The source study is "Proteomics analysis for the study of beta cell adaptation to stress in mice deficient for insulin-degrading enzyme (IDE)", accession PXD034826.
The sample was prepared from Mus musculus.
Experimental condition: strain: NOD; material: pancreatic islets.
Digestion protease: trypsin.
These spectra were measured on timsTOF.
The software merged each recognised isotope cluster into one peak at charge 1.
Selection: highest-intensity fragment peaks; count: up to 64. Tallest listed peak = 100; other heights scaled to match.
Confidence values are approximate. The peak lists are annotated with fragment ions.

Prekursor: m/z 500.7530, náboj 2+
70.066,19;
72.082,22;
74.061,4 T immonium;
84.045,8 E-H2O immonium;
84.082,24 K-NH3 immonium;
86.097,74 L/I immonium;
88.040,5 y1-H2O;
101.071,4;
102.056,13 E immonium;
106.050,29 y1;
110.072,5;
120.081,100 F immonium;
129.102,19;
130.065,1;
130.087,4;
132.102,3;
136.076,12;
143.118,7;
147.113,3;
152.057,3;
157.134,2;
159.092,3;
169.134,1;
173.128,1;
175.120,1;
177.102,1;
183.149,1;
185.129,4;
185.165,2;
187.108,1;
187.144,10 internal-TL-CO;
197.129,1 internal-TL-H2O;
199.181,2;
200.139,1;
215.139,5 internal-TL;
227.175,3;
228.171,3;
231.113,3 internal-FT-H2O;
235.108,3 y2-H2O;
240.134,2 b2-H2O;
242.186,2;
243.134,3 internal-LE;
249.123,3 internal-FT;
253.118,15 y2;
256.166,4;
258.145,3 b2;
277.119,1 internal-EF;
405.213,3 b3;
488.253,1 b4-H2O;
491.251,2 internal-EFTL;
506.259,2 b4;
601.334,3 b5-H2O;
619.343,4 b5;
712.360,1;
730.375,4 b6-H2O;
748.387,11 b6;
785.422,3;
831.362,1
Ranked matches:
#1 KEFTLEFS, probability 99%
Mods: none; Calculated mass: 999.4913 Da; Precursor mass error: +0.1 ppm; Bonds covered: 6 of 7; Peptide ends: one end was not made by the enzyme; Residues the ladder does not order: K1-E2